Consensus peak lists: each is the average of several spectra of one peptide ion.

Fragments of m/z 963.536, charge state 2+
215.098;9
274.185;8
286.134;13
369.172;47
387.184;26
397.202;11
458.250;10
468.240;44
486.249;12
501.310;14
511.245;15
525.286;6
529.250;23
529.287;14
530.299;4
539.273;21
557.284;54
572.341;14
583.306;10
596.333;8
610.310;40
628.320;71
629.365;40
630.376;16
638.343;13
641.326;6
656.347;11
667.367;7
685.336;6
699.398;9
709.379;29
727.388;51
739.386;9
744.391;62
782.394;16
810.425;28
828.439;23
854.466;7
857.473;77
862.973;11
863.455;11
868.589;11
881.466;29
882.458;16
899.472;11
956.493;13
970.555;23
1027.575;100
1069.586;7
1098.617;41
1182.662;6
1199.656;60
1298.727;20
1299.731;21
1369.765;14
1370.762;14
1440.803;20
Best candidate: DVATVAAVTAGILN(deam)GANIVR, 99%
Calculated mass: 1925.0582 Da; Bonds covered: 16 of 19; Stretches of unproven order: D1-V2, N17-I18, V19-R20
Explained peaks: {"b2": 215.098, "y2": 274.185, "b3": 286.134, "b4-H2O": 369.172, "b4": 387.184, "a5": 458.250, "b5-H2O": 468.240, "b5": 486.249, "y4": 501.310, "a6": 529.287, "a6 13C": 530.299, "b6-H2O": 539.273, "b6": 557.284, "y5": 572.341, "b7-H2O": 610.310, "b7": 628.320, "y6": 629.365, "y6 13C": 630.376, "a8": 699.398, "b8-H2O": 709.379, "b8": 727.388, "y7": 744.391, "b9-H2O": 810.425, "b9": 828.439, "y8": 857.473, "b10-H2O": 881.466, "b10-H2O 13C": 882.458, "b10": 899.472, "b11": 956.493, "y9": 970.555, "y10": 1027.575, "b12": 1069.586, "y11": 1098.617, "b13": 1182.662, "y12": 1199.656, "y13": 1298.727, "y13 13C": 1299.731, "y14": 1369.765, "y14 13C": 1370.762, "y15": 1440.803}

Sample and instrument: This one is from Zea mays. Fragmentation by CID.